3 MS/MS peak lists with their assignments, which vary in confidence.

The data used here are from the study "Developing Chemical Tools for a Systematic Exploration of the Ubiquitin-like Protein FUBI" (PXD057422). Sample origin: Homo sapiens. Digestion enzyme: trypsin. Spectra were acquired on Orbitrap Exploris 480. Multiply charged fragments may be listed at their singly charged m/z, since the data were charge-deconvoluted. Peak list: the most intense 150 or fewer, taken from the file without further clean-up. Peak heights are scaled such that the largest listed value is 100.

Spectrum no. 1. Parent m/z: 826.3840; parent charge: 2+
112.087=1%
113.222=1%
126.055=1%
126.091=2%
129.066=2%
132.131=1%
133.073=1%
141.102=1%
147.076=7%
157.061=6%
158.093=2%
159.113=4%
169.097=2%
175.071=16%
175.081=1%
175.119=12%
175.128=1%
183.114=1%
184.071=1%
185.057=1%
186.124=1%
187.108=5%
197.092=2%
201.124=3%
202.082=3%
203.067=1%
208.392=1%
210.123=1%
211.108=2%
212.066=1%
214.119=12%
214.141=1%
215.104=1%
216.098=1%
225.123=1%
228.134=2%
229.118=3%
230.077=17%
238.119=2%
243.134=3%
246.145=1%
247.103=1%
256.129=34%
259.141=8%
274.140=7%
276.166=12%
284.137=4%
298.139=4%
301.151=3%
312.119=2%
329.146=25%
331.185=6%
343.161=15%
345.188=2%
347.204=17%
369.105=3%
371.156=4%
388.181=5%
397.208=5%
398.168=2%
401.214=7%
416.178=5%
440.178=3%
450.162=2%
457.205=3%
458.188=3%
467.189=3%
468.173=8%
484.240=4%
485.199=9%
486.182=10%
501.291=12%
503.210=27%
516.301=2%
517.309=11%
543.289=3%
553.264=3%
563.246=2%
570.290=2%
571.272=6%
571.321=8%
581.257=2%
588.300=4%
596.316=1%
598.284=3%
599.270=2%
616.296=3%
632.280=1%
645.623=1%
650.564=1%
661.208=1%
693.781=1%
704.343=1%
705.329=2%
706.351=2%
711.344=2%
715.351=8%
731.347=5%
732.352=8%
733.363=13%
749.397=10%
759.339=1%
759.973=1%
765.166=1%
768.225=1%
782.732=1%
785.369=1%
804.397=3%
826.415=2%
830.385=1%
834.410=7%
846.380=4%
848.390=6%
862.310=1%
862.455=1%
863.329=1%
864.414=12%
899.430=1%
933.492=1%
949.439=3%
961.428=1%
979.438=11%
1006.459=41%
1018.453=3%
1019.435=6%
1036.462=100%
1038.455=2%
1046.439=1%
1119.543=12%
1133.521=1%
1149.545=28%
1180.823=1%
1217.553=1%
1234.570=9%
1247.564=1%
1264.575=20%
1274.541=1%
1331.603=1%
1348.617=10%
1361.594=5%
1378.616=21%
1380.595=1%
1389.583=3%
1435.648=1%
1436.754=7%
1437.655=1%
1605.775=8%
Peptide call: not identified

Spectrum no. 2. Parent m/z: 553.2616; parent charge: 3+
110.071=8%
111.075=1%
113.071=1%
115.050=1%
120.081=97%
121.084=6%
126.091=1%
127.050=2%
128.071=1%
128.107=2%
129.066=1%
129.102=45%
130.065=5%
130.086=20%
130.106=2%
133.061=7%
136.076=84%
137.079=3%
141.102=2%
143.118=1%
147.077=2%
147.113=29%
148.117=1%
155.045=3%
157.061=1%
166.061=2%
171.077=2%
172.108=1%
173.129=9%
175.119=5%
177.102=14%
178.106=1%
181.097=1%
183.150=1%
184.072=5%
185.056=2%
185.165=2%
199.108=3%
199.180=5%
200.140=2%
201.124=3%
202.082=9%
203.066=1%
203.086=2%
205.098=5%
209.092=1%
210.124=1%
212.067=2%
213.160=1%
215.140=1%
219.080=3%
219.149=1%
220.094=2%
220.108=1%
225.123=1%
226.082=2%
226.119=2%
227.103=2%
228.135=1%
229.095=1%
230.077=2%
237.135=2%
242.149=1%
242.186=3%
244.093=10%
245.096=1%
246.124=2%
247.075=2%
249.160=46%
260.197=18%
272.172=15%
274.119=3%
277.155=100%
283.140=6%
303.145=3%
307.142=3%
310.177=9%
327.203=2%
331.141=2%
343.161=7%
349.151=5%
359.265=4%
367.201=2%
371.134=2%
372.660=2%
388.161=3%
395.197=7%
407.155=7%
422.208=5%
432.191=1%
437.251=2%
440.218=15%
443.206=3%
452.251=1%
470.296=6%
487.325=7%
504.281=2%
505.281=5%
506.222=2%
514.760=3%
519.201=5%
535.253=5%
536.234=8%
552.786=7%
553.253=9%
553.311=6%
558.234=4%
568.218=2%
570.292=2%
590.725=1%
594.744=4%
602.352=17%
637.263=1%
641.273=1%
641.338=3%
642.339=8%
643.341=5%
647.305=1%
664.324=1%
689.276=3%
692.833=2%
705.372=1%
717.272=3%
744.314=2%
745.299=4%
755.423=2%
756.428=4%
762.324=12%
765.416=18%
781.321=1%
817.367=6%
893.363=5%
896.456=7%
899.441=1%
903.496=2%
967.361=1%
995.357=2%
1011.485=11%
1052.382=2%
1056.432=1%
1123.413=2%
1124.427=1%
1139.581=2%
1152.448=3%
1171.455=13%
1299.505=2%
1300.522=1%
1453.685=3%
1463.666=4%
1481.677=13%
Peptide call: GFS[-18.0106]GGMKDMYDQVLK - 0.90
PTMs: dehydration on S3
Fragment assignments:
115.05  int(GG)
120.08  imm. F
121.08  imm. F+i
127.05  int(S[-18.0106]G)
129.10  y1-H2O
130.09  y1-NH3
130.11  y1-H2O+i
136.08  imm. Y
137.08  imm. Y+i
147.11  y1
148.12  y1+i
166.06  int(S[-18.0106]GG-H2O)
177.10  a2
178.11  a2+i
184.07  int(S[-18.0106]GG)
185.17  int(VL-CO)
200.14  int(QV-CO)
205.10  b2
213.16  int(VL)
219.08  int(DM-CO)
228.14  int(QV)
242.19  y2-H2O
244.09  int(DQ)
245.10  int(DQ)+i
246.12  a3
247.08  int(DM)
260.20  y2
274.12  b3
303.15  a4
331.14  b4
343.16  int(DQV)
359.27  y3
372.66  b8-H2O(2+)
388.16  b5
407.16  int(YDQ)
432.19  int(GMKD)
440.22  y7-NH3(2+)
470.30  y4-NH3
487.33  y4
506.22  int(YDQV)
519.20  b6
570.29  y9(2+)
602.35  y5
664.32  y11(2+)
692.83  y12(2+)
744.31  b8-H2O
745.30  b8-NH3
762.32  b8
765.42  y6
893.36  b9
896.46  y7
1011.49  y8
1056.43  b10
1139.58  y9
1171.46  b11
1299.51  b12
1453.69  y13

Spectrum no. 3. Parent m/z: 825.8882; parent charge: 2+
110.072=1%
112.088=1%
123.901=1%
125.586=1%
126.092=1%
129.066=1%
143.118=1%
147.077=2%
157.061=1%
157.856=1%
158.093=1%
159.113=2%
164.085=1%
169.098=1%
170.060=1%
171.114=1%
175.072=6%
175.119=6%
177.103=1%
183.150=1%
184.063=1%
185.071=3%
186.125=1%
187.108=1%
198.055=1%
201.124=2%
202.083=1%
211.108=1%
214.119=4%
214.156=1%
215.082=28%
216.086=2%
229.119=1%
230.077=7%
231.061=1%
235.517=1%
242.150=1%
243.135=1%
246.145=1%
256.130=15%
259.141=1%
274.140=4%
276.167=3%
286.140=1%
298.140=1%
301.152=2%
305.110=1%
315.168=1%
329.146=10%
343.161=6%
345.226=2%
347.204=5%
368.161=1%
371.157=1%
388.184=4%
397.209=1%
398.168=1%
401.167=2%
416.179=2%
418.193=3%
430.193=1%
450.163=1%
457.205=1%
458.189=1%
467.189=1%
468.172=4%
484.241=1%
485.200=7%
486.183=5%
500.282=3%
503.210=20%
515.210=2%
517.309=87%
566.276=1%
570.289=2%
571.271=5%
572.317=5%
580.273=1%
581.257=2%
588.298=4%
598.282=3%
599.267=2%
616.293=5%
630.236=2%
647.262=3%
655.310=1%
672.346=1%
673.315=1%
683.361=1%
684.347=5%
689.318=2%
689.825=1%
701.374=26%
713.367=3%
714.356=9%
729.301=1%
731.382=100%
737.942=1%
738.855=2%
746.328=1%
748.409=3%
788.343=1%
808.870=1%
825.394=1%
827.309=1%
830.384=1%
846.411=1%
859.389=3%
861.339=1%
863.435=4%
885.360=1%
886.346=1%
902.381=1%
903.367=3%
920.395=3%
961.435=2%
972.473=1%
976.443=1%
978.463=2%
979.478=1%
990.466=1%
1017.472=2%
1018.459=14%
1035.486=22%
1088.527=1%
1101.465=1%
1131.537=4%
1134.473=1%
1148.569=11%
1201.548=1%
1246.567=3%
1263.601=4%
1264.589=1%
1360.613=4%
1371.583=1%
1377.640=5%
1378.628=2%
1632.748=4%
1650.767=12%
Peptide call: SSVNDIGDDWK[+86.0368]ATR selected as M+1 - 0.90
PTMs: hydroxyisobutyrylation on K11; Taxon: Gallus gallus
Fragment assignments:
112.09  imm. R-NH3
147.08  a2
157.06  b2-H2O
158.09  y1-NH3
175.07  b2
175.12  y1
246.15  a3
256.13  b3-H2O
259.14  y2-NH3
274.14  b3
276.17  y2
347.20  y3
371.16  b4-NH3
388.18  b4
485.20  b5-H2O
486.18  b5-NH3
503.21  b5
588.30  a6
598.28  b6-H2O
599.27  b6-NH3
616.29  b6
655.31  b7-H2O
673.32  b7
788.34  b8
825.39  prec(2+)
885.36  b9-H2O
886.35  b9-NH3
903.37  b9
1017.47  y8-NH3